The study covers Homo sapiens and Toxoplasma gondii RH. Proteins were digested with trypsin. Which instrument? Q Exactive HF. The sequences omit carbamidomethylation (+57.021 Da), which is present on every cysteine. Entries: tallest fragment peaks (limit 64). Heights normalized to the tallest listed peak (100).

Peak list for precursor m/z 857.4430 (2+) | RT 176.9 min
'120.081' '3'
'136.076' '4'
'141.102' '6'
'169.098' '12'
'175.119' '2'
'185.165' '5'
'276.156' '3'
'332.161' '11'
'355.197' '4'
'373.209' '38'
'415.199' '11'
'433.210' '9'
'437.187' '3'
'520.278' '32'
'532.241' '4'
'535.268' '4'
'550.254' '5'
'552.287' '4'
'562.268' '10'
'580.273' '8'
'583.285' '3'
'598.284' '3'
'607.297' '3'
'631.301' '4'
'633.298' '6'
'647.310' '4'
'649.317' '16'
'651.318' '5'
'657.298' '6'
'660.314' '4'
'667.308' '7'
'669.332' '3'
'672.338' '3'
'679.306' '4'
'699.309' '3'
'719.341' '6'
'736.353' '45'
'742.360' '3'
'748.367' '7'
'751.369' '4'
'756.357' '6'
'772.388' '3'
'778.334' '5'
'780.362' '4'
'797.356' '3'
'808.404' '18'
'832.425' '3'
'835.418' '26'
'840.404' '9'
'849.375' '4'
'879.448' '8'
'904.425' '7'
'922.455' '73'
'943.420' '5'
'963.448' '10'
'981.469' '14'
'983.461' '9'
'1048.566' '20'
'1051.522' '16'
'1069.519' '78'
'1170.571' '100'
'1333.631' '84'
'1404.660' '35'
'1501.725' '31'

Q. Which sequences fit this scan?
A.
- VLPAYTFSVSEFPEK [near certain, 99%]

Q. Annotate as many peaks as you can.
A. 120.081 [imm. F] | 136.076 [imm. Y] | 141.102 [int(PA-CO)] | 169.098 [int(PA)] | 185.165 [a2] | 276.156 [y2] | 332.161 [int(PAY)] | 355.197 [y3-H2O] | 373.209 [y3] | 433.210 [int(PAYT)] | 520.278 [y4] | 535.268 [y9 2+] | 580.273 [int(PAYTF)] | 631.301 [y5-H2O] | 649.317 [y5] | 667.308 [int(PAYTFS)] | 736.353 [y6] | 742.360 [y13-H2O 2+] | 751.369 [y13 2+] | 835.418 [y7] | 922.455 [y8] | 1051.522 [y9-H2O] | 1069.519 [y9] | 1170.571 [y10] | 1333.631 [y11] | 1404.660 [y12] | 1501.725 [y13]